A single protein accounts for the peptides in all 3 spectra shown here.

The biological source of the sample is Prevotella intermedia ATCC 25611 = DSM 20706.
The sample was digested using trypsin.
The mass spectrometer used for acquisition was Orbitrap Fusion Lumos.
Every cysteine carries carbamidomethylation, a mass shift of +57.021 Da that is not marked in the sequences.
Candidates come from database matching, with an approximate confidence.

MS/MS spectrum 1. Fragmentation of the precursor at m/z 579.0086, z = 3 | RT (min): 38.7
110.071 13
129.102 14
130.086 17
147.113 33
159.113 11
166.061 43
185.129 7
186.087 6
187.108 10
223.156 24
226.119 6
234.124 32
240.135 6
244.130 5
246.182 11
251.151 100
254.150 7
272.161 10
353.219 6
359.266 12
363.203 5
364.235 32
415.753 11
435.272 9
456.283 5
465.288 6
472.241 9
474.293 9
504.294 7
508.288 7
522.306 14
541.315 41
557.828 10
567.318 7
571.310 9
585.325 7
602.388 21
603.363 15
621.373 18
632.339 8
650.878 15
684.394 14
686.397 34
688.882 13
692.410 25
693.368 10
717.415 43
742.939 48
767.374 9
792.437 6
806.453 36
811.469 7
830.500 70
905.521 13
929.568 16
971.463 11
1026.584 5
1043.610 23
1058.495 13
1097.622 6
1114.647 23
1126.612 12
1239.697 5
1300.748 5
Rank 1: IHLASVANVLDKDLVK 0.99
Interpreted peaks:
110.071 13 imm(H)
129.102 14 y1-H2O
130.086 17 y1-NH3
147.113 33 y1
159.113 11 internal SV-CO
166.061 43 ?
185.129 7 internal LA
186.087 6 internal AN
187.108 10 internal SV
223.156 24 a2
226.119 6 ?
234.124 32 ?
240.135 6 ?
244.130 5 internal DK
246.182 11 y2
251.151 100 b2
254.150 7 internal LAS-H2O
272.161 10 internal LAS
353.219 6 ?
359.266 12 y3
363.203 5 ?
364.235 32 b3
415.753 11 y7^2
435.272 9 b4
456.283 5 y4-H2O
465.288 6 y8^2
472.241 9 internal LDKD
474.293 9 y4
504.294 7 b5-H2O
508.288 7 ?
522.306 14 b5
541.315 41 y15^3
557.828 10 y10^2
567.318 7 b11^2
571.310 9 ?
585.325 7 ?
602.388 21 y5
603.363 15 b6-H2O
621.373 18 b6
632.339 8 ?
650.878 15 y12^2
684.394 14 ?
686.397 34 y13^2
688.882 13 b13^2
692.410 25 b7
693.368 10 ?
717.415 43 y6
742.939 48 y14^2
767.374 9 ?
792.437 6 ?
806.453 36 b8
811.469 7 y15^2
830.500 70 y7
905.521 13 b9
929.568 16 y8
971.463 11 ?
1026.584 5 y9-NH3
1043.610 23 y9
1058.495 13 ?
1097.622 6 y10-NH3
1114.647 23 y10
1126.612 12 ?
1239.697 5 ?
1300.748 5 y12

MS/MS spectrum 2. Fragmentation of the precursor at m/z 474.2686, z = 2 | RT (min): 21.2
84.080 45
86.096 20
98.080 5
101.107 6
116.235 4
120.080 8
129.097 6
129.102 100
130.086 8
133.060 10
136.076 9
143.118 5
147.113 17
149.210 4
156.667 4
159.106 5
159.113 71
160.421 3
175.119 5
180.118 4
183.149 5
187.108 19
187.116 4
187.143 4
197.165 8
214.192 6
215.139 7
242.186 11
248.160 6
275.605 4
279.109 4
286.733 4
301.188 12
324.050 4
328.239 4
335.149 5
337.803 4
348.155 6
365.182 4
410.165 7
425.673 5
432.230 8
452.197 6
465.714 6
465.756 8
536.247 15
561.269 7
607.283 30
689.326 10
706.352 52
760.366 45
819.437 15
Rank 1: KIVAGNW[+31.9898]K 0.90
Interpreted peaks:
84.080 45 imm(K-NH3)
86.096 20 imm(L/I)
98.080 5 ?
101.107 6 a1
116.235 4 ?
120.080 8 ?
129.097 6 ?
129.102 100 y1-H2O
130.086 8 y1-NH3
133.060 10 ?
136.076 9 ?
143.118 5 ?
147.113 17 y1
149.210 4 ?
156.667 4 ?
159.106 5 ?
159.113 71 ?
160.421 3 ?
175.119 5 ?
180.118 4 ?
183.149 5 ?
187.108 19 ?
187.116 4 ?
187.143 4 ?
197.165 8 ?
214.192 6 a2
215.139 7 ?
242.186 11 b2
248.160 6 ?
275.605 4 ?
279.109 4 ?
286.733 4 ?
301.188 12 ?
324.050 4 ?
328.239 4 ?
335.149 5 ?
337.803 4 ?
348.155 6 y2-NH3
365.182 4 y2
410.165 7 ?
425.673 5 ?
432.230 8 ?
452.197 6 ?
465.714 6 ?
465.756 8 parent-NH3^2
536.247 15 y4
561.269 7 ?
607.283 30 y5
689.326 10 y6-NH3
706.352 52 y6
760.366 45 ?
819.437 15 y7

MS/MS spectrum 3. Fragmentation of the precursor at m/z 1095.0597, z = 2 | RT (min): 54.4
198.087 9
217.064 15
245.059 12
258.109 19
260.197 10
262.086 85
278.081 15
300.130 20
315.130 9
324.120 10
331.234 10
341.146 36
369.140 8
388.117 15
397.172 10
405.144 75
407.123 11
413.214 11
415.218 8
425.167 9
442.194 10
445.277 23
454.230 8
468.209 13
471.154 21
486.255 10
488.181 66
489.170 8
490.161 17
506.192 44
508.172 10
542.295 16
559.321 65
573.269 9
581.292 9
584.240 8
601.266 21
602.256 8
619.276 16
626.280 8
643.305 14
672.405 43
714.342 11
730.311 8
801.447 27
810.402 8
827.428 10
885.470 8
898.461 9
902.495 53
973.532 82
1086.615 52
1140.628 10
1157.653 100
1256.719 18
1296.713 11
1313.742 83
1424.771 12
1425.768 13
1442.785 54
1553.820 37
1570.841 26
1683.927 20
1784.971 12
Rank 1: M[+15.9949]NE[+14.0157]TLQEGVALATEINNALK 0.90
Interpreted peaks:
198.087 9 b2-CH4SO
217.064 15 ?
245.059 12 b2-NH3
258.109 19 internal NE[+14.0157]
260.197 10 y2
262.086 85 b2
278.081 15 ?
300.130 20 internal NNA
315.130 9 internal QEG
324.120 10 ?
331.234 10 y3
341.146 36 b3-CH4SO
369.140 8 ?
388.117 15 b3-NH3
397.172 10 ?
405.144 75 b3
407.123 11 ?
413.214 11 internal INNA
415.218 8 internal LATE
425.167 9 ?
442.194 10 b4-CH4SO
445.277 23 y4
454.230 8 ?
468.209 13 ?
471.154 21 ?
486.255 10 internal E[+14.0157]TLQ
488.181 66 b4-H2O
489.170 8 b4-NH3
490.161 17 ?
506.192 44 b4
508.172 10 ?
542.295 16 y5-NH3
559.321 65 y5
573.269 9 ?
581.292 9 ?
584.240 8 ?
601.266 21 b5-H2O
602.256 8 ?
619.276 16 b5
626.280 8 ?
643.305 14 ?
672.405 43 y6
714.342 11 ?
730.311 8 b6-NH3
801.447 27 y7
810.402 8 ?
827.428 10 ?
885.470 8 y8-NH3
898.461 9 ?
902.495 53 y8
973.532 82 y9
1086.615 52 y10
1140.628 10 y11-NH3
1157.653 100 y11
1256.719 18 y12
1296.713 11 y13-NH3
1313.742 83 y13
1424.771 12 y14-H2O
1425.768 13 y14-NH3
1442.785 54 y14
1553.820 37 y15-NH3
1570.841 26 y15
1683.927 20 y16
1784.971 12 y17

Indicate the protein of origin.
Triosephosphate isomerase (tpiA, A0A2M8TS90).

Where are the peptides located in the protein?
KIVAGNWK (457-464), MNETLQEGVALATEINNALK (465-484), IHLASVANVLDKDLVK (499-514).

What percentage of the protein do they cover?
6% coverage, from 44 of 706 residues.